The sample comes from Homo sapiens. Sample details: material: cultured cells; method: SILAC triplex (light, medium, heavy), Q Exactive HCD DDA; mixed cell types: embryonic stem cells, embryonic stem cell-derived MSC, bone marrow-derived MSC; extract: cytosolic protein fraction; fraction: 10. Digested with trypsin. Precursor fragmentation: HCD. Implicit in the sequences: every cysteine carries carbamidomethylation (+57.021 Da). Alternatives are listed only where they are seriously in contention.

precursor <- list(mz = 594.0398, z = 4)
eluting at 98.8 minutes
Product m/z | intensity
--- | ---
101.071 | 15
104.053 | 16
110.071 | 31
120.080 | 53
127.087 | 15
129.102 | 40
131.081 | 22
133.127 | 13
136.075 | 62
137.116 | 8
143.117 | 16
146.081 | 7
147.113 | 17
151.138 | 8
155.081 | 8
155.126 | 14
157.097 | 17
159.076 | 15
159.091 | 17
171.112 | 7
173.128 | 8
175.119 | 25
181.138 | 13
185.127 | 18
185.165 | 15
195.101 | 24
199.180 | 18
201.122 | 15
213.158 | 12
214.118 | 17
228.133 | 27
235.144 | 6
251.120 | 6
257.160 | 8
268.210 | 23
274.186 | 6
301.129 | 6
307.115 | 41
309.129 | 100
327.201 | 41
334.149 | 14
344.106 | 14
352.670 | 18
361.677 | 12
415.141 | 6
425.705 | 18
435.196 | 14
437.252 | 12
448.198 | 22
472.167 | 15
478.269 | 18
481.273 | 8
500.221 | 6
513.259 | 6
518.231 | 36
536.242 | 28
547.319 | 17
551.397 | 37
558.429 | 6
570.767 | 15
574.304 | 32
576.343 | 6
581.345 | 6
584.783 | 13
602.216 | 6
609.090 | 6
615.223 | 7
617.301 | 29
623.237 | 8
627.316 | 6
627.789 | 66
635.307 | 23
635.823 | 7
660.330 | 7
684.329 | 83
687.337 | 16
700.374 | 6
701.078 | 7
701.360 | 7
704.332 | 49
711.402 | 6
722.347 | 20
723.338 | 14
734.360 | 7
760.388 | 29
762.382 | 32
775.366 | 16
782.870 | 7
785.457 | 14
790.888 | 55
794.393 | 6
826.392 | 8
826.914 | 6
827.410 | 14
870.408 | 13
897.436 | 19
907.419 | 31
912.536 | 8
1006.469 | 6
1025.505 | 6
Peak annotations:
| m/z | ion |
|---|---|
| 175.119 | y1 +R |
| 274.186 | y2 +V |
| 437.252 | y3 +Y |
| 574.304 | y4 +H |
| 760.388 | y5 +W |
| 897.436 | y6 +H |
| 1025.505 | y7 +Q |
| 513.259 | y7(2+) |
| 570.767 | y8(2+) +D |
| 627.789 | y9(2+) +N |
| 684.329 | y10(2+) +L |
| 762.382 | y12(2+) +GV |
| 790.888 | y13(2+) +G |
| 826.392 | y14(2+) +A |
| 334.149 | b3 +(ac)-PGH |
| 435.196 | b4 +T |
| 536.242 | b5 +T |
| 635.307 | b6 +V |
| 722.347 | b7 +S |
| 361.677 | b7(2+) |
| 425.705 | b9(2+) +AG |
| 907.419 | b10 +G |
| 257.160 | y2-17 |
| 518.231 | b5-18 |
| 617.301 | b6-18 |
| 704.332 | b7-18 |
| 352.670 | b7-18(2+) |
| 775.366 | b8-18 |
| 129.102 | int. GV-28 |
| 131.081 | int. SA-28 |
| 157.097 | int. GV |
| 159.076 | int. SA |
| 173.128 | int. TV-28 |
| 185.165 | int. VL-28 |
| 201.122 | int. TV |
| 213.158 | int. VL |
| 214.118 | int. GGV |
| 228.133 | int. LN |
| 301.129 | int. HY |
| 327.201 | int. VLN |
| 101.071 | imm Q |
| 110.071 | imm H |
| 136.075 | imm Y |
| 159.091 | imm W |
Potential peptides: {"(ac)-PGHTTVSAGGVLNDQHWHYVR": 0.99}
PTMs: acetylation on the N-terminus; Theoretical neutral mass: 2372.1410 Da; Explained intensity: 58%; Backbone bonds with an ion: 18 of 20; Protein: Contactin-associated protein 1 (CNTNAP1, P78357); Protein's organism: Homo sapiens; Order taken from the database: P1-H3